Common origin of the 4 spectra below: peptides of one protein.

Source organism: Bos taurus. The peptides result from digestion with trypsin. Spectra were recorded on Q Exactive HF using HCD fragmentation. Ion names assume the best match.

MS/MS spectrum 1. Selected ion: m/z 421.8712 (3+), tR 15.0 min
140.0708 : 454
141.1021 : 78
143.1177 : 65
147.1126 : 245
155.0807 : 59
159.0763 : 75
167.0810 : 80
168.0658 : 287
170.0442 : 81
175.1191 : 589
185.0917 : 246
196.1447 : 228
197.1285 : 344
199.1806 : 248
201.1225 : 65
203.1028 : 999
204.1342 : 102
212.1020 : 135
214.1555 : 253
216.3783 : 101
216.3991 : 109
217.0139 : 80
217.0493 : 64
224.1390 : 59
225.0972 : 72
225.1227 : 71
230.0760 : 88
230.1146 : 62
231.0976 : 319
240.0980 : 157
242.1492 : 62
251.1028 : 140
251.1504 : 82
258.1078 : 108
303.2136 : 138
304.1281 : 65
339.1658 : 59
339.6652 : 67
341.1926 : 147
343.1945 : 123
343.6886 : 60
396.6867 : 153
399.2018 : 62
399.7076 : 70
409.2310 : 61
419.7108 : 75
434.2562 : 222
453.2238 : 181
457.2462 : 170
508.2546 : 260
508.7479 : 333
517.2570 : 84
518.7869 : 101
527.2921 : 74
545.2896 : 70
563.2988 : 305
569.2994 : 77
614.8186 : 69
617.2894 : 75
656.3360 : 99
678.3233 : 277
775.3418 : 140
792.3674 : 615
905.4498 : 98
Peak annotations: 203.1028 a2, 792.3674 y6, 175.1191 y1, 508.7479 y8-NH3++, 231.0976 b2, 563.2988 y4, 678.3233 y5, 508.2546 y8-H2O++, 214.1555 internal QI-CO, 434.2562 y3, 453.2238 y7++, 240.0980 internal EQ-H2O, 396.6867 y6++, 775.3418 y6-NH3, 303.2136 y2, 258.1078 internal EQ, 905.4498 y7, 230.0760 internal ND, 517.2570 y8++, 545.2896 y4-H2O, 339.6652 y5++, 230.1146 internal EQ-CO, 242.1492 internal QI
Plausible peptides:
  TEQINDEMKR	99%

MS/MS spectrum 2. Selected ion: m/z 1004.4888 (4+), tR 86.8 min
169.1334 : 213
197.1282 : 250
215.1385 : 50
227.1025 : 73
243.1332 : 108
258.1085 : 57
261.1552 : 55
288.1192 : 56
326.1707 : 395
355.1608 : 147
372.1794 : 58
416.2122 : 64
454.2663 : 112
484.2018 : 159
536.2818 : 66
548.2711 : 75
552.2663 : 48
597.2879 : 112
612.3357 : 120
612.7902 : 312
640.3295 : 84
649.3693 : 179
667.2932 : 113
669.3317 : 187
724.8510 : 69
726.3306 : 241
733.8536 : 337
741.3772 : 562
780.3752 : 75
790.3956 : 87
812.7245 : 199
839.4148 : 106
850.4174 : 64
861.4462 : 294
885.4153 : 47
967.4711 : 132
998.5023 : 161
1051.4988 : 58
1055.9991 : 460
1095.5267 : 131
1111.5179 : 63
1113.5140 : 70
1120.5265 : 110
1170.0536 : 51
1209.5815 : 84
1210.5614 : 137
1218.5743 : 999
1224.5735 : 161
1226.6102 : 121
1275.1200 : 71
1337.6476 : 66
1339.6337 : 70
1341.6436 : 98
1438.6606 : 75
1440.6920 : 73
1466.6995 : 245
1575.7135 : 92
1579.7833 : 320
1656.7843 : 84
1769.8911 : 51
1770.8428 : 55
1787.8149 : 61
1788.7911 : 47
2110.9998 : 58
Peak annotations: 1218.5743 y21++, 741.3772 b7, 1055.9991 y18++, 326.1707 internal PVE, 733.8536 b13++, 1579.7833 b14, 612.7902 b11++, 861.4462 y7, 197.1282 internal PV, 1466.6995 b13, 726.3306 internal PEQELE, 169.1334 internal PV-CO, 812.7245 y21+++, 669.3317 b12++, 649.3693 y5, 998.5023 y8, 1224.5735 b11, 484.2018 internal EPEQ, 355.1608 internal PEQ, 967.4711 b9, 1095.5267 b10, 1226.6102 y10, 612.3357 b6, 667.2932 internal PVEPED, 454.2663 internal EKPV, 597.2879 internal PEQEL, 1120.5265 y19++, 243.1332 internal EL, 1341.6436 y11, 790.3956 b14++, 1656.7843 y14, 1209.5815 b32+++, 548.2711 b10++, 780.3752 y20+++, 227.1025 internal EP, 1275.1200 y22++, 1339.6337 y23++, 724.8510 b13-H2O++, 536.2818 y4, 1337.6476 b12, 850.4174 y22+++, 416.2122 b4, 1111.5179 y19-H2O++, 2110.9998 y18, 372.1794 internal ELE, 258.1085 internal EQ, 288.1192 b3, 261.1552 y2, 1170.0536 y20++, 215.1385 internal EL-CO, 552.2663 internal PVEPE
Plausible peptides:
  TGEKPVEPEQELEIPVEPEDISEVDLDHPDLFQNK	99%

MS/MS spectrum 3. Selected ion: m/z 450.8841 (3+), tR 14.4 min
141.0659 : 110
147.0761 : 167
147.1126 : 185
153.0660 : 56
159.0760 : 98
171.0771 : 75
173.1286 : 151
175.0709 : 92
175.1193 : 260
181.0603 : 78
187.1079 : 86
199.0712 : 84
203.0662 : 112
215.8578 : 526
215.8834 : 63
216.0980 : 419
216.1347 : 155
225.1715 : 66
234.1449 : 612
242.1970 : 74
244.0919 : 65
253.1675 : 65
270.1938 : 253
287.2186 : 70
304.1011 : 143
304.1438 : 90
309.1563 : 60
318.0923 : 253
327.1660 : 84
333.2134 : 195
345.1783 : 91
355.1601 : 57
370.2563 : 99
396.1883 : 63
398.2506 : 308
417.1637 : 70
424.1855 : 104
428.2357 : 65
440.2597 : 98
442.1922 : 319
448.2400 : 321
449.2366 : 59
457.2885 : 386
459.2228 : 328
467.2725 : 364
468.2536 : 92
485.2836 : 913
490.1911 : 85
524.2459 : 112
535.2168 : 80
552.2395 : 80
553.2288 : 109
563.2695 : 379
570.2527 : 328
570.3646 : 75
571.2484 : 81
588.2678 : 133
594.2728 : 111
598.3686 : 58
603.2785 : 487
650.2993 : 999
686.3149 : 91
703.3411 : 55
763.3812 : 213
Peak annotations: 650.2993 y6, 234.1449 y2, 563.2695 y5, 570.2527 b5-H2O, 459.2228 internal SKDQ, 448.2400 y4, 442.1922 b4-H2O, 318.0923 internal SDD, 763.3812 y7, 333.2134 y3, 147.1126 y1, 216.1347 y2-H2O, 588.2678 b5, 345.1783 b3, 199.0712 b2-H2O, 327.1660 b3-H2O, 417.1637 internal SDDV
Plausible peptides:
  ESKDQLSDDVSK	99%

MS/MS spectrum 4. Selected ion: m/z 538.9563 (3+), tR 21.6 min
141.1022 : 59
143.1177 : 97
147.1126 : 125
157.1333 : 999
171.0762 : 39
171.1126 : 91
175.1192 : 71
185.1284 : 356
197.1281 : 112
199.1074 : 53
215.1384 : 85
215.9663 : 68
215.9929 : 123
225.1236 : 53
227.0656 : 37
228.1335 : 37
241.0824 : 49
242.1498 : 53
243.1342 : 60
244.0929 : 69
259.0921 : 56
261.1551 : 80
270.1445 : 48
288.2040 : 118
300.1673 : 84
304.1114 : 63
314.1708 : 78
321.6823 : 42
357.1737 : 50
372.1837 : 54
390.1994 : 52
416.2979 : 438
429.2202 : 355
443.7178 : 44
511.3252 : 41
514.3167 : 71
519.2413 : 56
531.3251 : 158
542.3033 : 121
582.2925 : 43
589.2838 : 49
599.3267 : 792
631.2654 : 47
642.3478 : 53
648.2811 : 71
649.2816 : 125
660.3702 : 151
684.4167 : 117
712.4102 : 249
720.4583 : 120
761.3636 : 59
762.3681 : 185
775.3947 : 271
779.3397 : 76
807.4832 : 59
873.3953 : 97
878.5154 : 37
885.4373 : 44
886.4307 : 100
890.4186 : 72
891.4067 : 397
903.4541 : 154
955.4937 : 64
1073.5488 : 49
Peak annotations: 599.3267 b6, 416.2979 y3, 429.2202 b4, 775.3947 y6, 712.4102 b7, 531.3251 y4, 903.4541 y7, 660.3702 y5, 147.1126 y1, 542.3033 b5, 684.4167 a7, 886.4307 y7-NH3, 143.1177 internal LG-CO, 171.1126 internal LG, 300.1673 b6++, 244.0929 internal QD, 955.4937 b9, 242.1498 internal QL, 1073.5488 y9, 443.7178 y7-NH3++, 885.4373 y7-H2O, 321.6823 y5-H2O++
Plausible peptides:
  RSGQLGLQDEDLRK	99%
Apparently also in the isolation window: AIEIEEENK/2 at m/z 537.77, with 185.1284 b2, 261.1551 y2, 314.1708 b3, 390.1994 y3, 519.2413 y4, 648.2811 y5, 761.3636 y6

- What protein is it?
  Secretogranin-2 (SCG2, P20616).

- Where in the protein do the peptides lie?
  TEQINDEMKR (274-283), RSGQLGLQDEDLRK (283-296), ESKDQLSDDVSK (297-308), TGEKPVEPEQELEIPVEPEDISEVDLDHPDLFQNK (370-404).

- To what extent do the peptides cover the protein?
  The sequence coverage is 70 of 613 residues, equal to 11%.